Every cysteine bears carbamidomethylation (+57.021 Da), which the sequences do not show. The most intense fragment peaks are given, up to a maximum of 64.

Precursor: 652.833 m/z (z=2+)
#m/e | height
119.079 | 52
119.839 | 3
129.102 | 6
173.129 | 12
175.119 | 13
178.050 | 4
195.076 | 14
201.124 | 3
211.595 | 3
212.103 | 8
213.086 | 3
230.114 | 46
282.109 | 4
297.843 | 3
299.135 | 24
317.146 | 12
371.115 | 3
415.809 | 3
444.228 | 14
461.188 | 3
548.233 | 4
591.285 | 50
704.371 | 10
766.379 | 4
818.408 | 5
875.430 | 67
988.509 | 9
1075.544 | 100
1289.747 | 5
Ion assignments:
y1 +R 175.119
y6 591.285
y7 +I 704.371
y8 +N 818.408
y9 +G 875.430
y10 +L 988.509
y11 +S 1075.544
b2 +TQ 230.114
b3 +S 317.146
b2-H2O 212.103
b2-NH3 213.086
b3-H2O 299.135
int. SL-CO 173.129
int. SL 201.124
Possible identities:
* TQSLGNIGSNSAR (confidence 0.99)
Mods: none; Chemical formula: C51H89N19O21; Precursor neutral mass: 1303.651 Da; Residues whose order the peaks leave open: T1-Q2, G8-A12

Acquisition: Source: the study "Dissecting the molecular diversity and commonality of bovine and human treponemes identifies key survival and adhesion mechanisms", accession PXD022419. Conditions of this sample: material: cell pellet. Digestion of the proteins employed trypsin. The peptides were measured on Q Exactive.